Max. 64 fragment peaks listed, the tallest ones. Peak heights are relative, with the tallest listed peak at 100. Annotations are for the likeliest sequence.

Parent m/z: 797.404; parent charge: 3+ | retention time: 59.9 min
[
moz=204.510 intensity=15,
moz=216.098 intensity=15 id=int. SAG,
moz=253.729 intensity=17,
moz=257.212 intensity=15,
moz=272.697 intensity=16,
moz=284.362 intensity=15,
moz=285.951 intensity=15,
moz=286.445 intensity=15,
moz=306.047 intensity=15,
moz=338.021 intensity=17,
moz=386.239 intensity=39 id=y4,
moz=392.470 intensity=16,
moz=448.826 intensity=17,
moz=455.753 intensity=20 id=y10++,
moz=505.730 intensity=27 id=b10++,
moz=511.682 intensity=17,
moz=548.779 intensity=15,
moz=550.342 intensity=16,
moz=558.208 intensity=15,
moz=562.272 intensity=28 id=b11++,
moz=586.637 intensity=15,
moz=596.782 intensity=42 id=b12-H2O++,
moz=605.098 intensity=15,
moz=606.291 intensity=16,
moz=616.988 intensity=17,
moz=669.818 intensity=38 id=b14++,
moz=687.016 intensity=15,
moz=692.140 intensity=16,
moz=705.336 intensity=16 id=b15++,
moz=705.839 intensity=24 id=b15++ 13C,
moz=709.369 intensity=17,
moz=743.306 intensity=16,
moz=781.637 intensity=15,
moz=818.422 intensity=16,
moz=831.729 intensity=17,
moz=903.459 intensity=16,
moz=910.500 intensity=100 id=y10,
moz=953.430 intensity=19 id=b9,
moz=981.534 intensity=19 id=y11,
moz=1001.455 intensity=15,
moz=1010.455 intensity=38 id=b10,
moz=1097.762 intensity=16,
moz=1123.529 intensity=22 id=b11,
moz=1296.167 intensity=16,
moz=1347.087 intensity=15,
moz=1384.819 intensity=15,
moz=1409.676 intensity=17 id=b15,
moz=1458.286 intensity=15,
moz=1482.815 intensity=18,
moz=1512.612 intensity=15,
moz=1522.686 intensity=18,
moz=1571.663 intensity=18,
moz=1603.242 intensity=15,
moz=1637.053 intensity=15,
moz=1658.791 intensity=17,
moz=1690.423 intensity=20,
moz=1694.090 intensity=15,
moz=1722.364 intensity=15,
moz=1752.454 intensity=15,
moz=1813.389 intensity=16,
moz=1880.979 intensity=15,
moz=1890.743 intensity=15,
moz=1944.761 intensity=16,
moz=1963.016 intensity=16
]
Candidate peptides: {"RPAEPTDADGLSAGAAPDAAVAPAAK": "probable"}
Molecular formula: C101H164N30O37 | Monoisotopic mass: 2389.1874 Da | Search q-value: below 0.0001 | From protein: Uncharacterized protein (CHLRE_02g117900v5, A0A2K3E3F4) | Residues: 14-39 | Organism: Chlamydomonas reinhardtii | Neutral mass: 2389.190 Da | Order not shown by the fragments: R1-D9, S12-G14, P17-A22, P23-K26

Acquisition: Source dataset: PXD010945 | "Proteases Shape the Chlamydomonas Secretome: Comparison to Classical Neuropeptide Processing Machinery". The biological material was derived from Chlamydomonas reinhardtii. Sample conditions: material: soluble secretome of mating gametes; extract: SDS-PAGE gel slice, tryptic digest. Digested with trypsin. Measurements were performed with Orbitrap Fusion as the instrument.